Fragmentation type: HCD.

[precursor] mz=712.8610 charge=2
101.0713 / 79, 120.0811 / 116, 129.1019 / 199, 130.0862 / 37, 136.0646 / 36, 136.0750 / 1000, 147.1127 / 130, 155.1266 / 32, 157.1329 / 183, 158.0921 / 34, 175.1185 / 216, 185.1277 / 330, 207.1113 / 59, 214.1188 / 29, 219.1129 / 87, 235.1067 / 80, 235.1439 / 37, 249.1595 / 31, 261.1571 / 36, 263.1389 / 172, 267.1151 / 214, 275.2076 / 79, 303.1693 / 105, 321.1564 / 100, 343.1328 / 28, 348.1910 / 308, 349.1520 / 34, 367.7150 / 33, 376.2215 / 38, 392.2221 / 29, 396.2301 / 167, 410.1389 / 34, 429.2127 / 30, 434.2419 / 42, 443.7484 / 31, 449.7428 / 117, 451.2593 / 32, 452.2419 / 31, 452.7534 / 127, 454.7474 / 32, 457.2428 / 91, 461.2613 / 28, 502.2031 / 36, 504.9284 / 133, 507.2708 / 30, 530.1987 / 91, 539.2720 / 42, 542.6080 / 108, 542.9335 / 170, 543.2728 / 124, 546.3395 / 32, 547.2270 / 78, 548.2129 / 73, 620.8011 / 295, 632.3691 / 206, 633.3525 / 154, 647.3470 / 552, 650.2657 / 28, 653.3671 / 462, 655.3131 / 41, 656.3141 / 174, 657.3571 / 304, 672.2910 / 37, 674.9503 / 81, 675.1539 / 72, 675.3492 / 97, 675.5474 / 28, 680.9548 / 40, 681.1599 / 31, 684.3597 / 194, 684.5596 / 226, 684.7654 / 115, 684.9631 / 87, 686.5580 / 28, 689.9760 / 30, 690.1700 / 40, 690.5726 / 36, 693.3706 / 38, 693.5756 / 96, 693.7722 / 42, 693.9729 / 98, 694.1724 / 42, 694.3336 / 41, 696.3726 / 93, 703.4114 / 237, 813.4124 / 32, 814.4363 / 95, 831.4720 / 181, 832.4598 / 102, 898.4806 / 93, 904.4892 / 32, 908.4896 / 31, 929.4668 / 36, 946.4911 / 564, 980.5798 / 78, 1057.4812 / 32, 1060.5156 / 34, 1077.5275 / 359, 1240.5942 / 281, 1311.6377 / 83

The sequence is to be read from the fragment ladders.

In neutral form, the 2+ precursor at m/z 712.8610 has a mass of 1423.707 Da.

y series read C-terminus first; origin at water plus a proton (19.018):
y1 147.1127: +128.0949 = K
y2 275.2076: +128.0949 = K
y? 632.3691: +357.1615 = residues left unassigned
y? 703.4114: +71.0423 = A
y? 831.4720: +128.0606 = Q
y? 946.4911: +115.0191 = D
y? 1077.5275: +131.0364 = M
y? 1240.5942: +163.0667 = Y
y? 1311.6377: +71.0435 = A
Final y -> MH+: 113.08 = L/I

b fragments, read from the N-terminus, starting with one proton (1.007):
b2 185.1277: +184.1204 = a gap that fits A + L/I (order open)
b3 348.1910: +163.0633 = Y

These steps get as far as LAYMDQA(357.1615 Da)KK, leaving the gaps open. Mass does not tell L from I, so L stands for either.

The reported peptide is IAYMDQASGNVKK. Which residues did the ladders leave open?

357.1615: SGNV, 357.165 by calculation
Its calculated mass is 1423.713 Da, and the precursor gives 1423.707.

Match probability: 0.99
Identified fragments: 101.0713 immonium Q | 129.1019 y1-H2O | 130.0862 y1-NH3 | 136.0750 immonium Y | 147.1127 y1 | 157.1329 a2 | 185.1277 b2 | 275.2076 y2 | 348.1910 b3 | 410.1389 int(YMD) | 539.2720 y10²⁺ | 620.8011 y11²⁺ | 632.3691 y6 | 656.3141 y12²⁺ | 703.4114 y7 | 814.4363 y8-NH3 | 831.4720 y8 | 929.4668 y9-NH3 | 946.4911 y9 | 1060.5156 y10-NH3 | 1077.5275 y10 | 1240.5942 y11 | 1311.6377 y12